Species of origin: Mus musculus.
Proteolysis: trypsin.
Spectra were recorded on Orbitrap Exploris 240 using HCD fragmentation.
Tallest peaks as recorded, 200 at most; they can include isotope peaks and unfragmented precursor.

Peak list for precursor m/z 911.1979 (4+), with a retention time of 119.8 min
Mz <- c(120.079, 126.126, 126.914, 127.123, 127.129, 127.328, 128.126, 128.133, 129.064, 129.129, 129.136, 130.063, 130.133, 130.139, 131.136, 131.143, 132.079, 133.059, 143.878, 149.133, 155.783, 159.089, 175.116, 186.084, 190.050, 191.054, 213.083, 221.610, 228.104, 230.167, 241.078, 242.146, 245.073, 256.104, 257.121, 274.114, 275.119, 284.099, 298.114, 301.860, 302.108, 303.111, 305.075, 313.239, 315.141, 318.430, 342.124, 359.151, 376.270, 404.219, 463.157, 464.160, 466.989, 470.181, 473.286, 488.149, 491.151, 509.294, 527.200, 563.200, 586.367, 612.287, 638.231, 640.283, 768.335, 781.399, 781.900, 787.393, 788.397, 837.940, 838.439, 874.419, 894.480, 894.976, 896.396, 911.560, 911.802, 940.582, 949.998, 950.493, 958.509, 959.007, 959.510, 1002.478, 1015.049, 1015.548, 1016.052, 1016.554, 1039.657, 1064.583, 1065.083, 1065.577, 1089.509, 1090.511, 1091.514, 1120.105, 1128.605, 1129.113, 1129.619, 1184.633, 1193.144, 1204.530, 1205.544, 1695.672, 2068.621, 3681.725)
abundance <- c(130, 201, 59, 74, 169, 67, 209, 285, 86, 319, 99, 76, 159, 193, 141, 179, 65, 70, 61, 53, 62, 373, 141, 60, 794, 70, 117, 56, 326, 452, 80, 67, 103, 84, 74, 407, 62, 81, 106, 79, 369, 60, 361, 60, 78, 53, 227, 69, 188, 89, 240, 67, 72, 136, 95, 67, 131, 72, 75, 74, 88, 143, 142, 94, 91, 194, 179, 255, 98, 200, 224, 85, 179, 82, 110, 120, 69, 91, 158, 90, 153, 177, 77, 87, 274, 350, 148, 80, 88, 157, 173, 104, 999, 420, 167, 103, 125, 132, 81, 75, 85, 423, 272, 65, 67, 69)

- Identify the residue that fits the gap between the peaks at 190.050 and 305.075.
  For a gap of 115.025, the match is aspartate (D), with residue mass 115.027.

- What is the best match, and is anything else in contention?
  (+42.01)-M(+15.99)DWQPDEQGLQQVLQLLK(+229.16)DSQSPNTATQR
Probability: 99%
Also possible: none

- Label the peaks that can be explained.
  126.126 reporter ion, 127.123 reporter ion, 127.129 reporter ion, 128.126 reporter ion, 128.133 reporter ion, 129.129 reporter ion, 129.136 reporter ion, 130.133 reporter ion, 130.139 reporter ion, 131.136 reporter ion, 131.143 reporter ion, 159.089 imm(W), 175.116 y1, 186.084 int(QG), 190.050 b1, 191.054 b1 13C, 213.083 int(PD), 230.167 whole tag, 241.078 b2-CH4SO, 242.146 int(LQ), 245.073 int(DE), 257.121 int(QQ), 274.114 int(DW-CO), 275.119 int(DW-CO) 13C, 302.108 int(DW), 303.111 int(DW) 13C, 305.075 b2, 315.141 int(WQ), 342.124 int(PDE), 404.219 y3, 463.157 a3, 464.160 a3 13C, 470.181 int(QPDE), 473.286 int(K(+229.16)D), 491.151 b3, 527.200 int(PDEQG), 586.367 int(LK(+229.16)D), 640.283 int(PDEQGL), 781.399 y12++, 781.900 y12++ 13C, 787.393 y7, 788.397 y7 13C, 837.940 y13++, 838.439 y13++ 13C, 874.419 y8, 894.480 y14++, 894.976 y14++ 13C, 949.998 y15-NH3++, 950.493 y15-NH3++ 13C, 958.509 y15++, 959.007 y15++ 13C, 959.510 y15++ 13C2, 1002.478 y9, 1015.049 y16++, 1015.548 y16++ 13C, 1016.052 y16++ 13C2, 1016.554 y16++ 13C3, 1064.583 y17++, 1065.083 y17++ 13C, 1065.577 y17++ 13C2, 1089.509 y10, 1090.511 y10 13C, 1091.514 y10 13C2, 1120.105 y18-NH3++, 1128.605 y18++, 1129.113 y18++ 13C, 1129.619 y18++ 13C2, 1204.530 y11

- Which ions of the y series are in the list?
  y1, y3, y7, y8, y9, y10, y11, y12, y13, y14, y15, y16, y17 and y18.